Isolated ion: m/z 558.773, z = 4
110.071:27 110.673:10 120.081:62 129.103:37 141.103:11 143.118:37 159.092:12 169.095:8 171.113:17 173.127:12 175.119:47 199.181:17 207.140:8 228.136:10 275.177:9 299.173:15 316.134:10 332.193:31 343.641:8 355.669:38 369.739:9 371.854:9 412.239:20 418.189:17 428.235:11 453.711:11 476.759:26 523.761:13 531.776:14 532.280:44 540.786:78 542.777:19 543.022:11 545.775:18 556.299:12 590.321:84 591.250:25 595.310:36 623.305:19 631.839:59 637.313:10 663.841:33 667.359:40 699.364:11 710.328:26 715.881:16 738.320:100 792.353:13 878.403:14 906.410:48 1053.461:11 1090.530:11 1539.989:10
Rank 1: DGFRDFPAM(+15.99)VQELHQGGRR
Estimated probability: 0.99
Modifications: oxidation on M9 | Calculated monoisotopic mass: 2231.0654 Da | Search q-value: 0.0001 | Source protein: Lysosomal alpha-glucosidase (GAA, P10253) | Position in protein: 419-437 | Protein's organism: Homo sapiens | Observed mass: 2231.063 Da
Peak assignments: 110.071 Imm-H; 120.081 Imm-F; 175.119 y1; 228.136 int(VQ); 316.134 int(PAM(+15.99)); 412.239 y7++; 418.189 b7++; 428.235 y4-NH3; 453.711 b8++; 476.759 y8++; 531.776 y9-H2O++; 532.280 y9-NH3++; 540.786 y9++; 542.777 parent-CH4SO++++; 543.022 parent-CH4SO++++ isotope; 556.299 y5-NH3; 590.321 y10++; 591.250 b5; 631.839 y11-CH4SO++; 663.841 y11++; 667.359 y12-CH4SO++; 699.364 y12++; 710.328 a6; 738.320 b6; 906.410 b8; 1053.461 b9

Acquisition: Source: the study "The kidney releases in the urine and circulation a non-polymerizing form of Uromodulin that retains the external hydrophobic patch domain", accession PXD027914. The sample is from Homo sapiens. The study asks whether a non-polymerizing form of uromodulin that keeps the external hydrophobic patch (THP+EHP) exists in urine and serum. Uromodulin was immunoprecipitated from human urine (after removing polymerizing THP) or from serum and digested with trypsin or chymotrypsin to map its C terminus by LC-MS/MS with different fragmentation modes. Sample details: material: urine; method: Orbitrap Exploris 480, FAIMS 3 compensation voltages, 180 min gradient. For digestion, trypsin was used. Dissociation method: HCD.